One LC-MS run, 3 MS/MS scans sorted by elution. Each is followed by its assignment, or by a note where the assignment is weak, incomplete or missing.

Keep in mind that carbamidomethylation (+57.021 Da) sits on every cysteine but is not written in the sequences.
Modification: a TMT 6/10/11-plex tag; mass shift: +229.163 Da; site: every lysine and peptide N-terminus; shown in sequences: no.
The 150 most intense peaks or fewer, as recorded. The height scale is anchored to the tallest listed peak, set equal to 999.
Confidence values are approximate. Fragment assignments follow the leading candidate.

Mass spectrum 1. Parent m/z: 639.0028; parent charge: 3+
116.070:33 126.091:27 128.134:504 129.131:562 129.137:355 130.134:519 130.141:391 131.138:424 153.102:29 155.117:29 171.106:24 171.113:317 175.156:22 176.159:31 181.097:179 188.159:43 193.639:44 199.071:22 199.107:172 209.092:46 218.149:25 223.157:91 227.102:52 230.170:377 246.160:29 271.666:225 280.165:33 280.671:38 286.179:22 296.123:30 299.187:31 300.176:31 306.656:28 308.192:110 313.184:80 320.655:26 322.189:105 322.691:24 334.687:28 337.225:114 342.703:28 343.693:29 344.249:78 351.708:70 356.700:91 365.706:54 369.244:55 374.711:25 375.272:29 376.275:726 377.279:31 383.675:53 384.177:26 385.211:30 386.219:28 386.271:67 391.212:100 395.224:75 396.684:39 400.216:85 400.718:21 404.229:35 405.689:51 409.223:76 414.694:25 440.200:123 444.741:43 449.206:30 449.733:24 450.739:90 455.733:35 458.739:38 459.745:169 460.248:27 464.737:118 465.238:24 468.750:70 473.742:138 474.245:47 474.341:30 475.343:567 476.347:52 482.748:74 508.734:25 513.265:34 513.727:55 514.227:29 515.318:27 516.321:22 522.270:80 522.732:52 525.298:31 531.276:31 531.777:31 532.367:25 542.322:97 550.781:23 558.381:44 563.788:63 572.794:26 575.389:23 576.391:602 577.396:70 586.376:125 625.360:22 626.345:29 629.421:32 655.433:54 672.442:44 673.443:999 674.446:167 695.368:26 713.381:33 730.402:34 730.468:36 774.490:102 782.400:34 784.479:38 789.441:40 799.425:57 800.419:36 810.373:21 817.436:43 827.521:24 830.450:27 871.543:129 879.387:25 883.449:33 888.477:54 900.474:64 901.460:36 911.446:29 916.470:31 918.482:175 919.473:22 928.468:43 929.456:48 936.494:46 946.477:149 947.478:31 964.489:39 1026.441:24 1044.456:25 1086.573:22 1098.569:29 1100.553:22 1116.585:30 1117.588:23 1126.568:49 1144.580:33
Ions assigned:
- y(1) +K, 376.275
- y(2) +V, 475.343
- y(3) +T, 576.391
- y(4) +P, 673.443
- y(4)^2, 337.225
- y(5) +T, 774.490
- y(6) +P, 871.543
- b(1) +R, 386.271
- b(1)^2, 193.639
- b(3)^2 +SS[+79.9663], 320.655
- b(5)^2 +TS, 414.694
- b(7) +SE, 1044.456
- b(7)^2, 522.732
- y(3)-H2O, 558.381
- y(4)-H2O, 655.433
- b(3)-H3PO4, 542.322
- b(3)-H3PO4^2, 271.666
- b(4)-H3PO4^2, 322.189
- b(5)-H3PO4, 730.402
- b(5)-H2O, 810.373
- b(5)-H3PO4^2, 365.706
- b(5)-H2O^2, 405.689
- b(6)-H3PO4, 817.436
- b(6)-H3PO4^2, 409.223
- b(6)-H2O^2, 449.206
- b(7)-H3PO4, 946.477
- b(7)-H2O, 1026.441
- b(7)-H3PO4^2, 473.742
- b(7)-H2O^2, 513.727
- b(8)-H3PO4^2, 522.270
- b(9)-H3PO4, 1144.580
- b(9)-H3PO4^2, 572.794
- internal PT-CO, 171.113
- internal PT-H2O, 181.097
- internal PT, 199.107
- internal EP-H2O, 209.092
- internal EP, 227.102
- whole tag, 230.170
- reporter ion, 128.134
- reporter ion, 129.131
- reporter ion, 129.137
- reporter ion, 130.134
- reporter ion, 130.141
- reporter ion, 131.138
- b(4)-H3PO4^2 13C, 322.691
- y(1) 13C, 377.279
- b(7)-H3PO4^2 13C, 474.245
- y(2) 13C, 476.347
- b(7)-H2O^2 13C, 514.227
- y(3) 13C, 577.396
- y(4) 13C, 674.446
- b(7)-H3PO4 13C, 947.478
Best candidate: RSS[+79.9663]TSSEPTPTVK
Confidence in the match: favoured
Competing matches: RS[+79.9663]STSSEPTPTVK - outside chance; RSST[+79.9663]SSEPTPTVK - outside chance
The peaks do not settle the modification site.
Precursor neutral mass: 1913.987 Da

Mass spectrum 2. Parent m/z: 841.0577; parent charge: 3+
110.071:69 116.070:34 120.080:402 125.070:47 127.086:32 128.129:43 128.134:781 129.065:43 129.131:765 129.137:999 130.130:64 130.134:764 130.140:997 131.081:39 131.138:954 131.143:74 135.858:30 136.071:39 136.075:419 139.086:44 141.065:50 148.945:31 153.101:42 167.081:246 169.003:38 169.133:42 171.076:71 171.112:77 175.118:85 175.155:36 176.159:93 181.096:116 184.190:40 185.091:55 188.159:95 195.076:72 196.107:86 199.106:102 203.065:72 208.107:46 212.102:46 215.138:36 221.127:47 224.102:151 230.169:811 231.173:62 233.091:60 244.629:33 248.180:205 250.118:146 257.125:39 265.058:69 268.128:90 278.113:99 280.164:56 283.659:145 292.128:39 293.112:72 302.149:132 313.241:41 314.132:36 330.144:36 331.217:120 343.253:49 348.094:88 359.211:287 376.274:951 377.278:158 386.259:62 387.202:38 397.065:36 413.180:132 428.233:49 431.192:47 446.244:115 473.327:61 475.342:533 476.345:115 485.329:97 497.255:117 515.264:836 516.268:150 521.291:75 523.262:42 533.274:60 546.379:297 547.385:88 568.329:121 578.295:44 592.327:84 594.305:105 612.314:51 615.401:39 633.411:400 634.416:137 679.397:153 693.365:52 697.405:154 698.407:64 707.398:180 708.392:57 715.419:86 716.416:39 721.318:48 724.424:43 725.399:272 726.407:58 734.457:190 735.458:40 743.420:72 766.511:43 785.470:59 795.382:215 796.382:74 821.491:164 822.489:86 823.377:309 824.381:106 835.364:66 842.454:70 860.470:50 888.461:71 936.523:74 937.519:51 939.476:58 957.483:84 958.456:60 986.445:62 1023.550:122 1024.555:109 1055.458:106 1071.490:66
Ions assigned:
- y(1) +K, 376.274
- y(2) +V, 475.342
- y(3) +A, 546.379
- y(4) +S, 633.411
- y(5) +T, 734.457
- y(6) +S, 821.491
- y(7) +D, 936.523
- y(8) +S, 1023.550
- b(1) +E, 359.211
- b(2) +S, 446.244
- b(5) +S[+79.9663]PL, 823.377
- b(6) +Y, 986.445
- y(4)-H2O, 615.401
- b(2)-H2O, 428.233
- b(3)-H3PO4, 515.264
- b(4)-H3PO4, 612.314
- b(5)-H3PO4, 725.399
- b(6)-H3PO4, 888.461
- b(7)-H3PO4, 1055.458
- a(1), 331.217
- a(5), 795.382
- internal AV, 171.112
- internal PT-H2O, 181.096
- internal PT, 199.106
- internal SD, 203.065
- internal S[+79.9663]P, 265.058
- F immonium, 120.080
- Y immonium, 136.075
- whole tag, 230.169
- reporter ion, 128.129
- reporter ion, 128.134
- reporter ion, 129.131
- reporter ion, 129.137
- reporter ion, 130.130
- reporter ion, 130.134
- reporter ion, 130.140
- reporter ion, 131.138
- reporter ion, 131.143
- whole tag 13C, 231.173
- y(1) 13C, 377.278
- y(2) 13C, 476.345
- b(3)-H3PO4 13C, 516.268
- y(3) 13C, 547.385
- y(4) 13C, 634.416
- b(5)-H3PO4 13C, 726.407
- y(5) 13C, 735.458
- a(5) 13C, 796.382
- y(6) 13C, 822.489
- b(5) 13C, 824.381
- y(7) 13C, 937.519
- y(8) 13C, 1024.555
Best candidate: ESS[+79.9663]PLYS[+79.9663]PTFSDSTSAVK
Confidence in the match: probable
Molecular formula: C99[13C]8H169N21[15N]2O42P2 | Precursor neutral mass: 2520.151 Da

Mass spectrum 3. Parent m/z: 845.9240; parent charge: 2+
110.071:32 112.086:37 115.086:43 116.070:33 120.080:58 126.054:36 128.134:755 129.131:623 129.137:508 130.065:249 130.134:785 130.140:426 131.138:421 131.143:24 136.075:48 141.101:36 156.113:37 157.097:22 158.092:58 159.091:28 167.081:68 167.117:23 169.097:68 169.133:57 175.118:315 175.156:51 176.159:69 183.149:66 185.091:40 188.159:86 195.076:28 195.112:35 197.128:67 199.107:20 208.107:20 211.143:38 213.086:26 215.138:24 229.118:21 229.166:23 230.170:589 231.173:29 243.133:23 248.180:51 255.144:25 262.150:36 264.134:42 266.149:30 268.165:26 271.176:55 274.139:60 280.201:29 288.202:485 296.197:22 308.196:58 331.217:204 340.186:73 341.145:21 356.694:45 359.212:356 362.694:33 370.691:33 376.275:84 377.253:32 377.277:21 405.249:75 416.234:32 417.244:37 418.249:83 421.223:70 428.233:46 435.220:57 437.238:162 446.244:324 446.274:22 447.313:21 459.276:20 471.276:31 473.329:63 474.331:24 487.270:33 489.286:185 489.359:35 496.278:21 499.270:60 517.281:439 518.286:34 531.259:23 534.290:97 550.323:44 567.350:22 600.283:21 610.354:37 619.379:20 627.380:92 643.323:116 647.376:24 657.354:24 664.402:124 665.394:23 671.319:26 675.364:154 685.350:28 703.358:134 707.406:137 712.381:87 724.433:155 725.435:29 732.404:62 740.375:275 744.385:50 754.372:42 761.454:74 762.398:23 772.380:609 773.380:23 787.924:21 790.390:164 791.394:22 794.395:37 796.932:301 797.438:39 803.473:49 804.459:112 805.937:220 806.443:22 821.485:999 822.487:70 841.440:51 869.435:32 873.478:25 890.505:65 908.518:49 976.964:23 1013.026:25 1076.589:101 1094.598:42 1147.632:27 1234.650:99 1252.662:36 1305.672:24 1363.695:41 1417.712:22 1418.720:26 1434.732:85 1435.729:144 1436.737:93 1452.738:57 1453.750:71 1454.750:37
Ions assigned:
- y(1) +R, 175.118
- y(2) +I, 288.202
- y(3) +E, 417.244
- y(5) +PI, 627.380
- y(6) +P, 724.433
- y(7) +P, 821.485
- b(1) +E, 359.212
- b(2) +S, 446.244
- b(3) +A, 517.281
- b(4) +W, 703.358
- y(1)-NH3, 158.092
- y(2)-NH3, 271.176
- y(5)-NH3, 610.354
- y(6)-NH3, 707.406
- y(7)-H2O, 803.473
- y(7)-NH3, 804.459
- y(8)-H3PO4, 890.505
- y(9)-H3PO4, 1076.589
- y(10)-H3PO4, 1147.632
- y(11)-H3PO4, 1234.650
- b(2)-H2O, 428.233
- b(3)-H2O, 499.270
- b(4)-H2O, 685.350
- b(5)-H3PO4, 772.380
- b(6)-H3PO4, 869.435
- b(10)-H3PO4, 1305.672
- a(1), 331.217
- a(2), 418.249
- a(3), 489.286
- a(4), 675.364
- parent-H3PO4^2, 796.932
- internal PP-CO, 167.117
- internal PI-CO, 183.149
- internal PP, 195.112
- internal PI, 211.143
- internal IE-CO, 215.138
- internal IE, 243.133
- internal PPI, 308.196
- internal PIE, 340.186
- internal PPPI, 405.249
- internal PPIE, 437.238
- internal PPPIE, 534.290
- internal PPIEI, 550.323
- internal PPPIEI, 647.376
- R-NH3 immonium, 112.086
- W immonium, 159.091
- whole tag, 230.170
- reporter ion, 128.134
- reporter ion, 129.131
- reporter ion, 129.137
- reporter ion, 130.134
- reporter ion, 130.140
- reporter ion, 131.138
- reporter ion, 131.143
- whole tag 13C, 231.173
- b(3) 13C, 518.286
- y(6) 13C, 725.435
- b(5)-H3PO4 13C, 773.380
- parent-H3PO4^2 13C, 797.438
- y(7) 13C, 822.487
Best candidate: ESAWS[+79.9663]PPPIEIR
Confidence in the match: secure
Molecular formula: C71[13C]4H117N17[15N]O24P | Precursor neutral mass: 1689.833 Da

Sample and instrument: The sample was taken from Homo sapiens. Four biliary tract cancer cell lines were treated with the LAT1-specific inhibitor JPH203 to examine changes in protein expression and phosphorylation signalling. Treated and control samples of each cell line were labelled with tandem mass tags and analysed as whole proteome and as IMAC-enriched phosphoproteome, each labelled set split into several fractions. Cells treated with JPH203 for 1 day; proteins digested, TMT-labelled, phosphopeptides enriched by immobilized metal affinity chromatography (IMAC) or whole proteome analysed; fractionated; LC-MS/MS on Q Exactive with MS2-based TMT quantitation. Recorded for this sample: strain: KKU-213; material: biliary tract cancer cells; extract: IMAC phosphopeptide enrichment. Protease: trypsin. Run on Q Exactive.